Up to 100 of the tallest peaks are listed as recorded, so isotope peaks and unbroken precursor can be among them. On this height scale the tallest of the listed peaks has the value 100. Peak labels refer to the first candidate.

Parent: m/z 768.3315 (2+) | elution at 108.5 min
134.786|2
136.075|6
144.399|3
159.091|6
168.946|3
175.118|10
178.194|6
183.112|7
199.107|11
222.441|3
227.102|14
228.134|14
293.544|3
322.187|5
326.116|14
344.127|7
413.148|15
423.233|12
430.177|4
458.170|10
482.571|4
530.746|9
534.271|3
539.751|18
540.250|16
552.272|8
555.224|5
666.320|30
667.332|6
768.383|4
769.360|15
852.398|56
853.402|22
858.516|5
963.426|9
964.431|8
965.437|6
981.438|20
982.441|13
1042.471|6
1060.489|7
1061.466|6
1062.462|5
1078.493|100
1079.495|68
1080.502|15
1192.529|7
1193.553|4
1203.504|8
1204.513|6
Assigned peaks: 175.12 is y1+ +R | 322.19 is y2+ +F | 423.23 is y3+ +T | 552.27 is y4+ +E | 666.32 is y5+ +N | 852.40 is y6+ +W | 981.44 is y7+ +E | 1078.49 is y8+ +P | 539.75 is y8++ | 1192.53 is y9+ +N | 344.13 is b3+ +C[Pyro-carbamidomethyl]SL | 458.17 is b4+ +N | 555.22 is b5+ +P | 534.27 is y4-H2O+ | 963.43 is y7-H2O+ | 1060.49 is y8-H2O+ | 1061.47 is y8-NH3+ | 530.75 is y8-H2O++ | 326.12 is b3-H2O+ | 430.18 is a4+ | 199.11 is internal-PE-CO | 227.10 is internal-PE | 228.13 is internal-LN | 159.09 is immonium W | 540.25 is y8++ isotope | 853.40 is y6+ isotope | 964.43 is y7-H2O+ isotope | 965.44 is y7-H2O+ 2nd isotope | 982.44 is y7+ isotope | 1062.46 is y8-NH3+ isotope | 1079.50 is y8+ isotope | 1080.50 is y8+ 2nd isotope
Matches:
1. C[Pyro-carbamidomethyl]SLNPEWNETFR - likely

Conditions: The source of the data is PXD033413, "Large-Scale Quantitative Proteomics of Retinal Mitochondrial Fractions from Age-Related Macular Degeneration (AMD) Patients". The analysed material came from Homo sapiens. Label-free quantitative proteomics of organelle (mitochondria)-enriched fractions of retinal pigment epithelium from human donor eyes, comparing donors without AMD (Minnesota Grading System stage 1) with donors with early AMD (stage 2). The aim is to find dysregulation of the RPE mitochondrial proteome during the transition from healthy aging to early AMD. Sample conditions: material: retinal pigment epithelium, organelle-enriched fraction; clinical group: no AMD (Minnesota Grading System stage 1). Proteins were cut into peptides with trypsin. Recorded on Orbitrap Fusion Lumos.